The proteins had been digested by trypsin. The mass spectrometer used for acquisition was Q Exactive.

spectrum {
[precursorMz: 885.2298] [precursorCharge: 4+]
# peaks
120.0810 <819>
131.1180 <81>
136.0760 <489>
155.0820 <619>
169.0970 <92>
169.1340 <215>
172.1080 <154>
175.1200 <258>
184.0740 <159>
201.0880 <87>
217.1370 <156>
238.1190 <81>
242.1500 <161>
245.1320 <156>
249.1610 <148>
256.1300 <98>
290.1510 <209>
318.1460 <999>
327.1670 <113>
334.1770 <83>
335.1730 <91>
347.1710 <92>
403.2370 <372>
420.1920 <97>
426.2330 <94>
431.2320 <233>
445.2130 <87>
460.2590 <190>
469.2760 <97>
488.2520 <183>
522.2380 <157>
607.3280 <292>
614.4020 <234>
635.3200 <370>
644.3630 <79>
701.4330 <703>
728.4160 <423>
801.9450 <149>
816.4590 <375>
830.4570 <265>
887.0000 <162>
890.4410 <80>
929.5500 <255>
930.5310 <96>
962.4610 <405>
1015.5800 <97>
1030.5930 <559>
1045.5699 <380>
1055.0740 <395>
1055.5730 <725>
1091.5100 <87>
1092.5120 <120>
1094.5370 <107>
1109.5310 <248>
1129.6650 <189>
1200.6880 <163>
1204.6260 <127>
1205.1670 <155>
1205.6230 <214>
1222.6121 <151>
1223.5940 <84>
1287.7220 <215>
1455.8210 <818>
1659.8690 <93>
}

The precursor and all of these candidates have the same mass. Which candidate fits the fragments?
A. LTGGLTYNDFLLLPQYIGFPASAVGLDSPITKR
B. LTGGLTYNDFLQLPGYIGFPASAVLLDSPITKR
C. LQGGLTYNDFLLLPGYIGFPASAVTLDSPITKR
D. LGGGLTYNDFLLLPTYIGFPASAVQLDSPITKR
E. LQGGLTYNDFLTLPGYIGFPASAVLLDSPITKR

Answer: C

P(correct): 0.99
Fragment assignments:
120.0810 → F immonium
136.0760 → Y immonium
155.0820 → int(PG)
169.0970 → int(PA)
175.1200 → y1
238.1190 → int(PAS-H2O)
242.1500 → b2
256.1300 → int(PAS)
318.1460 → int(PGY)
327.1670 → int(PASA)
334.1770 → int(GYI)
426.2330 → int(PASAV)
431.2320 → int(LPGY)
469.2760 → b5
488.2520 → int(PGYIG)
614.4020 → y5
635.3200 → int(PGYIGF)
644.3630 → y12^2
701.4330 → y6
728.4160 → y14^2
801.9450 → y15^2
816.4590 → y7
830.4570 → y16^2
887.0000 → y17^2
929.5500 → y8
962.4610 → b9
1030.5930 → y9
1045.5699 → y20^2
1091.5100 → b10-H2O
1092.5120 → b10-NH3
1109.5310 → b10
1129.6650 → y10
1200.6880 → y11
1222.6121 → b11
1287.7220 → y12
1455.8210 → y14